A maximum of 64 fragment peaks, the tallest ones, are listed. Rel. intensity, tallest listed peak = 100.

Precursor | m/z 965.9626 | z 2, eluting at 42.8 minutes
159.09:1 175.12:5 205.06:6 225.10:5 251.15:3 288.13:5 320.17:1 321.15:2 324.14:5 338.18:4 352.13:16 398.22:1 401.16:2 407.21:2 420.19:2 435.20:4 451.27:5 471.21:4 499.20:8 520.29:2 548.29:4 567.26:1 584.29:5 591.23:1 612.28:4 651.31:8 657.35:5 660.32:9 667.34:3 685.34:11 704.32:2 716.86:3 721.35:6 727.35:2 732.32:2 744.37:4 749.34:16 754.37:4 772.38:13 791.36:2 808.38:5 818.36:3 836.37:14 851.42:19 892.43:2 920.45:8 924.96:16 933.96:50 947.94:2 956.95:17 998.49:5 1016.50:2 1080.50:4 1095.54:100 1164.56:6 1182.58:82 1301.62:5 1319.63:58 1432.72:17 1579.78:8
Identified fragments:
1095.54 → y9
1182.58 → y10
1319.63 → y11
933.96 → p-64^2
851.42 → y7
956.95 → p-18^2
1432.72 → y12
352.13 → b3
749.34 → b6
836.37 → b7
772.38 → b7-64
685.34 → b6-64
660.32 → y11^2
651.31 → y11-18^2
1579.78 → y13
499.20 → b4
1164.56 → y10-18
721.35 → a6
205.06 → b2
225.10 → internal HS
288.13 → b3-64
998.49 → y8
451.27 → y3
1301.62 → y11-18
584.29 → a5
808.38 → a7
175.12 → y1
324.14 → a3
338.18 → y2
471.21 → a4
754.37 → y6
612.28 → b5
548.29 → b5-64
1080.50 → b9
435.20 → b4-64
818.36 → b7-18
716.86 → y12^2
251.15 → internal LH
667.34 → y5
1016.50 → b9-64
892.43 → y15^2
401.16 → internal PSSE
321.15 → y2-17
398.22 → internal FLH
Potential peptides:
* M[Oxidation]GFFLHSPFPSSEIYR 99%
PTMs: oxidation on M1
Molecular formula: C91H127N21O24S
Monoisotopic mass: 1929.9084 Da
Error: +1.2 ppm
Matched intensity: 91%
Bond coverage: 14 of 15
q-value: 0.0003
From protein: Probable alpha,alpha-trehalose-phosphate synthase [UDP-forming] 7 (TPS7, Q9LMI0)
Protein's organism: Arabidopsis thaliana
Neutral mass: 1929.911 Da
Order not shown by the fragments: S12-E13

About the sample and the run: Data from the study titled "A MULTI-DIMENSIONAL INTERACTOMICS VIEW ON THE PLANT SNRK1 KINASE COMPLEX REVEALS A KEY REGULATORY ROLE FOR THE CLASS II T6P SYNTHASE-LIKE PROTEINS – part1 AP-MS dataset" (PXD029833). The sample under study is from Arabidopsis thaliana. Digestion protease: trypsin.